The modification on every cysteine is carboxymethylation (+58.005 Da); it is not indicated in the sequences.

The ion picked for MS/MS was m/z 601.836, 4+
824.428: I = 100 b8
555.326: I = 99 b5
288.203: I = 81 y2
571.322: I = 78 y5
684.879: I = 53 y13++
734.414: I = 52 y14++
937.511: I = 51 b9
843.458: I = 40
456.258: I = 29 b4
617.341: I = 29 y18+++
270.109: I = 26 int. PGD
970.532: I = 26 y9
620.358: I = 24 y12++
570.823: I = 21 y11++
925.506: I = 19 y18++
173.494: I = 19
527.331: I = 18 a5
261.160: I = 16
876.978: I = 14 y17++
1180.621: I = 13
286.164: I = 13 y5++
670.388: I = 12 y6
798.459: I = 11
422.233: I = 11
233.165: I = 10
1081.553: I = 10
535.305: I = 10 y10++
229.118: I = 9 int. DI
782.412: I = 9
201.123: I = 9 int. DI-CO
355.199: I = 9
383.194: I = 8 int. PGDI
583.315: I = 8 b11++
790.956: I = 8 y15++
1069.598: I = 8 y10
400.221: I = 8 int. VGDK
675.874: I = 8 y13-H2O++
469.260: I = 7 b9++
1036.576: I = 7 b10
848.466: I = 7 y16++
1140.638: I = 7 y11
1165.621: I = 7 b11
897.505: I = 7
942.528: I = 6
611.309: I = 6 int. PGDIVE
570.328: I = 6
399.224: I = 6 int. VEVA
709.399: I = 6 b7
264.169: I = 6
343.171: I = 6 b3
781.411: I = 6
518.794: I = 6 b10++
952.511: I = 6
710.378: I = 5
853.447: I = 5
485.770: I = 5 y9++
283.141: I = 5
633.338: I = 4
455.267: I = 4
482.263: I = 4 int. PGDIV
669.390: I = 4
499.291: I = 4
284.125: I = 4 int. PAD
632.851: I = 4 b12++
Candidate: ARDIVPGDIVEVAVGDKVPADLR
Chance of being right: 50%
Alternative assignments: ARDIVPGDIVEVAVGDKVPADIR (confidence 50%)
Leucine and isoleucine cannot be told apart here.
Precursor neutral mass: 2403.315 Da

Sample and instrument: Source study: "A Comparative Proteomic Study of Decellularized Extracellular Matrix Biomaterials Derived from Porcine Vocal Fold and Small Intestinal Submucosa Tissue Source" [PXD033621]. Material from Sus scrofa was analysed. The enzyme used for digestion was trypsin. Note that the instrument was Orbitrap Fusion.